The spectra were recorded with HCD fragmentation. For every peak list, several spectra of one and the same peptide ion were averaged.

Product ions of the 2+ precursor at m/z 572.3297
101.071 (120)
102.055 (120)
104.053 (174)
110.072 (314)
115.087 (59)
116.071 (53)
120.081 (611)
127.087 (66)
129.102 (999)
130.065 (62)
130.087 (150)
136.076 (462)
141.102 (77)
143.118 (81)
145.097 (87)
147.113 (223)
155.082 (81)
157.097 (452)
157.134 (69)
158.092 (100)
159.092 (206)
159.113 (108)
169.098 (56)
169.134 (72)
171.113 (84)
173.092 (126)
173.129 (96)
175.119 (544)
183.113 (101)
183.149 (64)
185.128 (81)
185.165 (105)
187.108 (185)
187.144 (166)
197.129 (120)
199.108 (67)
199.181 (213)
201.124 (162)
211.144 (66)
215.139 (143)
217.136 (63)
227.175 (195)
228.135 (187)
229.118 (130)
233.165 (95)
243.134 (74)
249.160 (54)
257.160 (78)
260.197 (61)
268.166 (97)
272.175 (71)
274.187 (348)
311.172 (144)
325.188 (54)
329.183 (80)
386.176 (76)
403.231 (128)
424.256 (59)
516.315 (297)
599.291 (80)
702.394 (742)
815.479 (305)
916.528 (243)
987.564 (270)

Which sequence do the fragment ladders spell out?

The precursor's neutral mass is 1142.645 Da, given m/z 572.3297 and charge 2+.

y-ion series, C-terminus onward, starting at 19.018 (water plus a proton):
y1 175.119: +156.101 = R
y2 274.187: +99.068 = V
y3 403.231: +129.044 = E
y4 516.315: +113.084 = L/I
y5 702.394: +186.079 = W
y6 815.479: +113.085 = L/I
y7 916.528: +101.049 = T
y8 987.564: +71.036 = A
Intact peptide (MH+) less the final y ion: 156.09 = possibly R, or G + V

b series, read from the N-terminus, starting from a proton (1.007):
b ion 157.097: +156.090 = possibly R, or G + V
b ion 228.135: +71.038 = A
b ion 329.183: +101.048 = T

That gives [gap 156.090]ATLWLEVR; these steps do not settle the rest. L is written for L/I.

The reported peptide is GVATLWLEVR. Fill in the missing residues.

156.090 = GV (calculated 156.090)
Its calculated mass is 1142.645 Da, and the precursor gives 1142.645.

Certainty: high
Peak identities:
* 102.055 = imm. E
* 129.102 = a(2)
* 143.118 = int VA-CO
* 145.097 = int AT-CO
* 155.082 = int AT-H2O
* 157.097 = b(2)
* 158.092 = y(1)-NH3
* 159.092 = imm. W
* 171.113 = int VA
* 173.092 = int AT
* 175.119 = y(1)
* 187.144 = int TL-CO
* 197.129 = int TL-H2O
* 201.124 = int EV-CO
* 215.139 = int TL
* 228.135 = b(3)
* 229.118 = int EV
* 243.134 = int LE
* 257.160 = y(2)-NH3
* 274.187 = y(2)
* 311.172 = b(4)-H2O
* 329.183 = b(4)
* 403.231 = y(3)
* 424.256 = b(5)-H2O
* 516.315 = y(4)
* 702.394 = y(5)
* 815.479 = y(6)
* 916.528 = y(7)
* 987.564 = y(8)